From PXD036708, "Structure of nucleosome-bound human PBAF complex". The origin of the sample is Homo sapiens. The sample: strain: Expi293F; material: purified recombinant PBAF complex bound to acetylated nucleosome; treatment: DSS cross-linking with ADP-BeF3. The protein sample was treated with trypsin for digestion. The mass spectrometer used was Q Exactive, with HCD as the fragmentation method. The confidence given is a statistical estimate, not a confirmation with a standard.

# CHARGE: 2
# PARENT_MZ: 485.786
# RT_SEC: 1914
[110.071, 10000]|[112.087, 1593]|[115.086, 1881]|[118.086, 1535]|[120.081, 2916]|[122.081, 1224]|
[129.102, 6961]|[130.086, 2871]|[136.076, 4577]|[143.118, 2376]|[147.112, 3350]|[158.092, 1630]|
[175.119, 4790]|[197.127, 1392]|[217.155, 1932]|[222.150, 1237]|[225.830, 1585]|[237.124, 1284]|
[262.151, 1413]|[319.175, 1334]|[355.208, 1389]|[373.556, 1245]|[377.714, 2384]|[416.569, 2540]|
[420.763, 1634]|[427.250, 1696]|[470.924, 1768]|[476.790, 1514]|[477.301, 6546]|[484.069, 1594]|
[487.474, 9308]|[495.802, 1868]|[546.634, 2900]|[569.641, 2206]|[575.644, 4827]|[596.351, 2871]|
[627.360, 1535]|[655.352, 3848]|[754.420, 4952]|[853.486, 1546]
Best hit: no peptide assigned